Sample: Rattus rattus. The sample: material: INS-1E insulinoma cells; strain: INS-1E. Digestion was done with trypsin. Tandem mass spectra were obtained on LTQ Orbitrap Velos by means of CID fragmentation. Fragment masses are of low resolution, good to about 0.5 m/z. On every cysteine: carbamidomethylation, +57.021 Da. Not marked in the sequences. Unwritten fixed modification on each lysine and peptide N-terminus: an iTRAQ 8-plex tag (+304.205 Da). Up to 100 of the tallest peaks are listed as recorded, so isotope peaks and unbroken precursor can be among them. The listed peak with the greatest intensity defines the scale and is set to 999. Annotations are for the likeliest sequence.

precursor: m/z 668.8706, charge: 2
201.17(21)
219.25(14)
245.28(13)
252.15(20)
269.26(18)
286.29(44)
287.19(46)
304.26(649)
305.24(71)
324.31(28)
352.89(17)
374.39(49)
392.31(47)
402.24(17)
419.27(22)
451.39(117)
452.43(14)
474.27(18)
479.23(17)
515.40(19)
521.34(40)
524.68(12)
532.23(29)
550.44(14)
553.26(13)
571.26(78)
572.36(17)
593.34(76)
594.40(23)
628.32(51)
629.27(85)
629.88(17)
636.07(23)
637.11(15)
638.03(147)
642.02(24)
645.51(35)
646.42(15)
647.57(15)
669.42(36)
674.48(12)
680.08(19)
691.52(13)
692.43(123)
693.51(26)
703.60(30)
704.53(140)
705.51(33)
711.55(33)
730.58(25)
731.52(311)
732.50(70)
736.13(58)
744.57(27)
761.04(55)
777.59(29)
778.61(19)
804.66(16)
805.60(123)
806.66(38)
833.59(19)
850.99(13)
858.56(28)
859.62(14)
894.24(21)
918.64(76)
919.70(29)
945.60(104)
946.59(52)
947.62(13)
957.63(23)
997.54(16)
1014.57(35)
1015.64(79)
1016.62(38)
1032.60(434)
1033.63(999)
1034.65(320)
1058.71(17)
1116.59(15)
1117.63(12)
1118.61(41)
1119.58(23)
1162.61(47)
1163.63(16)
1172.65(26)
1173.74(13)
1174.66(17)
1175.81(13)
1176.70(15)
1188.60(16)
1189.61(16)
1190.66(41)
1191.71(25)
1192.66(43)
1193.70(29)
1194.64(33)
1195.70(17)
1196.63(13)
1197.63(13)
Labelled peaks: 304.26 (y2 +ER), 419.27 (y3 +D), 645.51 (y5 +LL), 744.57 (y6 +V), 858.56 (y7 +N), 945.60 (y8 +S), 392.31 (b1 +S), 593.34 (b3 +SN), 692.43 (b4 +V), 805.60 (b5 +L), 918.64 (b6 +L), 1033.63 (b7 +D), 1162.61 (b8 +E), 286.29 (y2-H2O), 287.19 (y2-NH3), 628.32 (y5-NH3), 1015.64 (b7-H2O), 451.39 (a2), 594.40 (b3 M+1), 646.42 (y5 M+1), 693.51 (b4 M+1), 806.66 (b5 M+1), 859.62 (y7 M+1), 919.70 (b6 M+1), 946.59 (y8 M+1), 1034.65 (b7 M+1), 1163.63 (b8 M+1)
Matches:
- SSNVLLDER (99%)
PTMs: only the fixed ones
Molecular formula: C49[13C]7H97N16[15N]O20
Monoisotopic mass: 1335.7301 Da
Precursor error: -2.6 ppm
Intensity explained: 53%
Cleavages seen: 8 of 8
Neutral mass: 1335.727 Da
Residues whose order the peaks leave open: none